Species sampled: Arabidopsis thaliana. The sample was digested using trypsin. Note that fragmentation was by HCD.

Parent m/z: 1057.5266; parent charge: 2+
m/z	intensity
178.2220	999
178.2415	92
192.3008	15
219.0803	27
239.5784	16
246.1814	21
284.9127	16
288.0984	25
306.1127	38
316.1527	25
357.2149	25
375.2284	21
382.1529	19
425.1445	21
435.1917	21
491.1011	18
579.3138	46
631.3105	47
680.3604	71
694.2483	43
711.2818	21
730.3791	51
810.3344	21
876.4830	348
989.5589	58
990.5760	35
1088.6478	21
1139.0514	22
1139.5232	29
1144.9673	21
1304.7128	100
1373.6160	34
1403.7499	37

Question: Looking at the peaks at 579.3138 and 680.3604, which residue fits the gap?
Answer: Spacing 101.0466 -> threonine (T), residue mass 101.0477.

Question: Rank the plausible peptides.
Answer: SAM[+15.9949]YNQVSEVIPVTGFEVK
Estimated confidence: near certain, 99%

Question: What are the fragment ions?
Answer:
  246.18 y2
  288.10 b3-H2O
  306.11 b3
  316.15 int. VSE
  357.21 y3-H2O
  375.23 y3
  579.31 y5
  631.31 int. PVTGFE
  680.36 y6
  694.25 b6-NH3
  711.28 b6
  810.33 b7
  876.48 y8
  989.56 y9
  1088.65 y10
  1304.71 y12